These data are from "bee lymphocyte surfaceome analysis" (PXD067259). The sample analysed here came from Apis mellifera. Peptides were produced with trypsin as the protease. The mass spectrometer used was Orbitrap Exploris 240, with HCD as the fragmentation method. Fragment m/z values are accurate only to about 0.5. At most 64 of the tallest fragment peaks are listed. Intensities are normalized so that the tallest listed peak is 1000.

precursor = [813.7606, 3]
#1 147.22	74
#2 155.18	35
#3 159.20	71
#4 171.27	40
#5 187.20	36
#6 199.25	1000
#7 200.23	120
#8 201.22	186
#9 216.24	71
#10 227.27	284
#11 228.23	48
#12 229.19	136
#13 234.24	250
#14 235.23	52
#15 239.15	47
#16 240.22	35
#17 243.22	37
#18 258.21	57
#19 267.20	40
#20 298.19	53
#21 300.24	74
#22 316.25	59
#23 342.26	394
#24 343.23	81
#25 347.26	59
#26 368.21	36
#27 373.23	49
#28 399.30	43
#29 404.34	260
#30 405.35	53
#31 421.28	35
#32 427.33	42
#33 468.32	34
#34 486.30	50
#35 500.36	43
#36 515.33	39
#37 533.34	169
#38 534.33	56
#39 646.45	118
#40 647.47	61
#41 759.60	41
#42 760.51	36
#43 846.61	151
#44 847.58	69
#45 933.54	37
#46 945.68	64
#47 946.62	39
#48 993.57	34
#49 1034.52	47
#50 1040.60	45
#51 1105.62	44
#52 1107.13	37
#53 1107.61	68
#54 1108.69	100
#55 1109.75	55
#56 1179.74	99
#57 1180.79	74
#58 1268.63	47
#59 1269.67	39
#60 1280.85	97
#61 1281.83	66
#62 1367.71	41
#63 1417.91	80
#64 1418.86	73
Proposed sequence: LIDLSTSYEHTAYVSLLEGLSK
Certainty: 0.99
Close rivals: -
Mods: none
Elemental formula: C110H175N25O37
Calculated mass: 2438.2581 Da
Error: +0.8 ppm
Explained intensity: 68%
Backbone bonds with an ion: 15 of 21
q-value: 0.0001
Protein: Complement component 1 Q subcomponent-binding protein, mitochondrial (413762, A0A7M7R724)
Location: 241-262
Protein's organism: Apis mellifera
Observed mass: 2438.260 Da
Residues whose order the peaks leave open: L4-E9
Fragment ions: a2 (199.25), b3 (342.26), b2 (227.27), y4 (404.34), y2 (234.24), y5 (533.34), y8 (846.61), y6 (646.45), y10 (1108.69), y11 (1179.74), y12 (1280.85), y13 (1417.91), y1 (147.22), y11 isotope (1180.79), y13 isotope (1418.86), y2-H2O (216.24), y8 isotope (847.58), y12 isotope (1281.83), y9 (945.68), y6 isotope (647.47), y3 (347.26), y5 isotope (534.33), y10 isotope (1109.75), y4 isotope (405.35), a4 (427.33), y7 (759.60), y5(2+) (267.20), y5-H2O (515.33), y9 isotope (946.62), y20(2+) (1107.13)